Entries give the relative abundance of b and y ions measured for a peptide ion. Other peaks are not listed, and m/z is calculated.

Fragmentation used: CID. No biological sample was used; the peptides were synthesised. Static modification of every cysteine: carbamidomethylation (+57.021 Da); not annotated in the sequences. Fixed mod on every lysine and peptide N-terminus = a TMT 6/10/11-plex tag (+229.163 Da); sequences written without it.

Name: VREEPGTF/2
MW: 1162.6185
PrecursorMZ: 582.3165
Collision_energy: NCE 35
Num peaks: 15
166.086 3 y1
267.134 12 y2
324.155 1 y3
329.239 4 b1
372.216 100 b4^2
421.208 41 y4
449.253 13 b6^2
485.340 9 b2
499.777 48 b7^2
550.251 7 y5
614.382 19 b3
743.425 64 b4
835.394 4 y7
897.499 7 b6
998.547 6 b7

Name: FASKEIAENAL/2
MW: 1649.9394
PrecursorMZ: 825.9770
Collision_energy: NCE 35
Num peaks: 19
377.239 5 b1
446.225 3 y4
448.276 3 b2
511.308 22 b5^2
535.308 2 b3
567.850 18 b6^2
603.368 23 b7^2
667.890 46 b8^2
724.911 93 b9^2
759.388 12 y7
760.430 100 b10^2
892.566 2 b4
1021.608 6 b5
1116.646 2 y8
1134.692 7 b6
1203.678 4 y9
1205.729 5 b7
1274.715 7 y10
1334.772 3 b8

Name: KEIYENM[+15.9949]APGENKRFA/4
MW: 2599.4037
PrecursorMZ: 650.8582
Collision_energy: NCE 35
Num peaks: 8
358.739 100 b2^2
415.281 100 b3^2
432.766 50 y5^2
497.288 50 y6^2
561.334 100 b5^2
574.325 50 y8^2
618.355 100 b6^2
886.435 50 y13^2

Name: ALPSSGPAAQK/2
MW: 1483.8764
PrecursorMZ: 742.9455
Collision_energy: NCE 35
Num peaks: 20
301.207 28 b1
376.276 10 y1
414.291 47 b2
487.777 2 y8^2
504.334 10 y2
511.344 1 b3
536.303 6 y9^2
575.371 8 y3
592.845 8 y10^2
598.376 4 b4
646.409 1 y4
685.408 8 b5
800.483 12 y6
887.515 8 y7
910.520 5 b8
974.547 6 y8
981.557 5 b9
1071.600 100 y9
1109.615 6 b10
1184.684 10 y10

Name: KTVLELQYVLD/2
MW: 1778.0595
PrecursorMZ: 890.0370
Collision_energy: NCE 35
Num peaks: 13
515.339 8 b5^2
571.881 10 b6^2
587.428 1 b1
635.910 63 b7^2
717.442 60 b8^2
766.976 100 b9^2
787.544 2 b3
823.518 38 b10^2
900.628 2 b4
1029.671 4 b5
1142.755 5 b6
1270.813 5 b7
1433.877 1 b8

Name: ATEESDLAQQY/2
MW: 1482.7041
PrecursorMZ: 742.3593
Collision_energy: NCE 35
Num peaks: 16
301.207 2 b1
310.140 24 y2
402.255 2 b2
438.198 17 y3
509.235 17 y4
531.298 5 b3
622.320 6 y5
660.340 14 b4
747.372 3 b5
824.378 3 y7
862.399 23 b6
953.421 3 y8
975.483 71 b7
1046.520 100 b8
1174.579 73 b9
1183.511 3 y10

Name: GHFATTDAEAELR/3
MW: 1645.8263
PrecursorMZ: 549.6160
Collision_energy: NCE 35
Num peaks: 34
175.119 12 y1
212.629 3 b2^2
286.163 42 b3^2
287.192 7 b1
288.203 37 y2
321.682 56 b4^2
344.685 7 y6^2
372.206 24 b5^2
402.198 2 y7^2
417.246 12 y3
422.729 10 b6^2
424.251 55 b2
452.722 5 y8^2
480.243 100 b7^2
488.283 28 y4
503.246 15 y9^2
515.761 63 b8^2
538.765 29 y10^2
571.319 21 b3
580.283 47 b9^2
612.299 7 y11^2
615.801 17 b10^2
617.325 43 y5
642.356 23 b4
680.828 76 y12^2
688.362 47 y6
736.865 35 b12^2
743.404 9 b5
803.389 44 y7
844.451 2 b6
904.437 25 y8
959.478 2 b7
1005.485 32 y9
1076.522 4 y10

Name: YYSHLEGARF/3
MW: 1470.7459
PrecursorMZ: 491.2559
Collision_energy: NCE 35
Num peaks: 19
166.086 3 y1
290.148 2 y5^2
322.187 2 y2
346.690 5 y6^2
390.698 100 b4^2
393.234 5 b1
415.219 9 y7^2
447.240 30 b5^2
450.246 45 y4
458.735 9 y8^2
511.761 29 b6^2
540.272 5 b7^2
556.297 9 b2
575.790 4 b8^2
579.289 94 y5
643.329 42 b3
653.841 6 b9^2
692.373 62 y6
780.388 22 b4

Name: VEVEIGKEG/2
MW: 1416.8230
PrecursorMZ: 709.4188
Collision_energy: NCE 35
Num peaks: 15
329.239 27 b1
431.248 2 y6^2
458.281 61 b2
557.350 29 b3
562.340 12 y3
607.381 43 b7^2
619.361 59 y4
671.903 100 b8^2
686.392 80 b4
732.445 61 y5
799.476 35 b5
856.498 10 b6
861.488 44 y6
960.556 52 y7
1089.599 56 y8